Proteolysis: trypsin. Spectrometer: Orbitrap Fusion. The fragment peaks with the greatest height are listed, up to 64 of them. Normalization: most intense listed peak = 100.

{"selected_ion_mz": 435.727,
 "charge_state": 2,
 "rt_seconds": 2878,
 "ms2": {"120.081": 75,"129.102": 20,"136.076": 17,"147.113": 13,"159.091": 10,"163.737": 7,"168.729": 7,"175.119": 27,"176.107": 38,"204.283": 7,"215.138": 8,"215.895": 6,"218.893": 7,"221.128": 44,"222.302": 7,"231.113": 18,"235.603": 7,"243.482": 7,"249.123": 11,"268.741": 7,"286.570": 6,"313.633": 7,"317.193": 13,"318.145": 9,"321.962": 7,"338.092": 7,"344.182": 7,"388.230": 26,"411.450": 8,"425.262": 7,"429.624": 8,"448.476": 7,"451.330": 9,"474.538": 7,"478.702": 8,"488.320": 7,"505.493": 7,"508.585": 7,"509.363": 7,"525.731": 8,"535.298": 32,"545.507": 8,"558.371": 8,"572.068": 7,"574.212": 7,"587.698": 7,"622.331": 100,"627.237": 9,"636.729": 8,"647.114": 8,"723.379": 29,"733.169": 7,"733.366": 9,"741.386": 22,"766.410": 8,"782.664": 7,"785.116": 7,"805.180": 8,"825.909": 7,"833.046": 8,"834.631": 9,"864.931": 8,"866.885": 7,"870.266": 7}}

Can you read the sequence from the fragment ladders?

Precursor: m/z 435.727; charge: 2+; neutral mass: 869.439 Da.

The y-ion series, read from the C-terminus, with a start of 19.018 (water plus a proton):
y1 175.119: +156.101 = R
y3 317.193: +142.074 = possibly A + A
y4 388.230: +71.037 = A
y5 535.298: +147.068 = F
y6 622.331: +87.033 = S
y7 723.379: +101.048 = T
The last y ion falls 147.07 short of MH+, which corresponds to F

That gives FTSFA(142.074 Da)R; these steps do not settle the rest.

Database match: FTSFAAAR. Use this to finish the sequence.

142.074: AA, 142.074 by calculation
Calculated mass 869.440 Da; observed 869.439 Da.

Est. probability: 99%
Interpreted peaks:
  120.081 imm. F
  175.119 y1
  221.128 a2
  231.113 b2-H2O
  249.123 b2
  317.193 y3
  318.145 b3-H2O
  388.230 y4
  535.298 y5
  622.331 y6
  723.379 y7